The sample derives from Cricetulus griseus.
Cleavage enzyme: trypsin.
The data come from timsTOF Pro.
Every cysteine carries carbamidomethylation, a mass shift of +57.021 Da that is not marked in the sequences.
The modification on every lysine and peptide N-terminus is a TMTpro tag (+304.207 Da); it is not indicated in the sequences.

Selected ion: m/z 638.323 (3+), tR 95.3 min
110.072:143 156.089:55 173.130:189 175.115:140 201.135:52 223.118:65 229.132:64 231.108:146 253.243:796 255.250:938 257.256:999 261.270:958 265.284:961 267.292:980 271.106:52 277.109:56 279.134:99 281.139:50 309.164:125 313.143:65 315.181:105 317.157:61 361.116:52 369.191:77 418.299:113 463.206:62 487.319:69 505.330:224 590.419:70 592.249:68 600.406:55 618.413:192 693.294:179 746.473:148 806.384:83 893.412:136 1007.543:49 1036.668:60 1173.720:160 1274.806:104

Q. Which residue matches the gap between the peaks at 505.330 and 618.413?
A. The peaks are 113.083 apart, matching leucine or isoleucine (L/I) with residue mass 113.084.

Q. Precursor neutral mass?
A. Take the m/z, subtract 1.00728, multiply what remains by 3, and you get 1911.947 Da.

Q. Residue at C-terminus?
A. The residue is arginine (R).

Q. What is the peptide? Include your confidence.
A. LSLQNCSLTEAGCR
Assignment confidence: 99%

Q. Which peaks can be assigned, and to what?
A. 418.30 = b1 | 463.21 = y4 | 487.32 = b2-H2O | 505.33 = b2 | 590.42 = a3 | 592.25 = y5 | 600.41 = b3-H2O | 618.41 = b3 | 693.29 = y6 | 746.47 = b4 | 806.38 = y7 | 893.41 = y8